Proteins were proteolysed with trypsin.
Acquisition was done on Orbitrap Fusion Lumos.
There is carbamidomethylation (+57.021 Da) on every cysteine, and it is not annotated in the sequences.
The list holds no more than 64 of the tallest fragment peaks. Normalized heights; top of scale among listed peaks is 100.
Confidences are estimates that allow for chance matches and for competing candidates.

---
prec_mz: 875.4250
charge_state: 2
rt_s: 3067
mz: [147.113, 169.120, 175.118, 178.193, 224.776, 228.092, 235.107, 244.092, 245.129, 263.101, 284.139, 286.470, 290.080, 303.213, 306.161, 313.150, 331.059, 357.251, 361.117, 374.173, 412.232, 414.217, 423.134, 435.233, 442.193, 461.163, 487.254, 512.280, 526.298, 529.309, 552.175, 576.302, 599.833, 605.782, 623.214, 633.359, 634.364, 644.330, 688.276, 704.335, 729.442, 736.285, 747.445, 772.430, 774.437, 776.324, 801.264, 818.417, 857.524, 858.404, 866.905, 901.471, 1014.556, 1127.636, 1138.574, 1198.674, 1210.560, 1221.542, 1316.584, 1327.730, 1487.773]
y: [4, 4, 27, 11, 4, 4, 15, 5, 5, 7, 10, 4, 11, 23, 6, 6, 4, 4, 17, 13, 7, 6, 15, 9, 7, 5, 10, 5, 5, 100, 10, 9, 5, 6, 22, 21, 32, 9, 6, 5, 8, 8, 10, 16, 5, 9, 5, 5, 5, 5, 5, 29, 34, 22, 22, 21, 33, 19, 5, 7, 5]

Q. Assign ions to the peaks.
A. 175.118 -> y1; 235.107 -> a2; 263.101 -> b2; 290.080 -> int(CE); 303.213 -> y2; 361.117 -> int(CEA); 423.134 -> b3; 512.280 -> y4-NH3; 529.309 -> y4; 552.175 -> b4; 599.833 -> y10 2+; 623.214 -> b5; 644.330 -> y5; 736.285 -> b6; 772.430 -> y6; 866.905 -> precursor-NH3 2+; 901.471 -> y7; 1014.556 -> y8; 1127.636 -> y9; 1198.674 -> y10; 1221.542 -> b10; 1327.730 -> y11; 1487.773 -> y12

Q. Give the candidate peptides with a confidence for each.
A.
  DFCEALLEKDPEKR	very high, 99%

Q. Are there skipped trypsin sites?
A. Count: 2. Location: after K9 and K13.

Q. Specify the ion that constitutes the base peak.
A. The signal at m/z 529.309 is annotated y4: the last 4 residues (PEKR), charge 1+.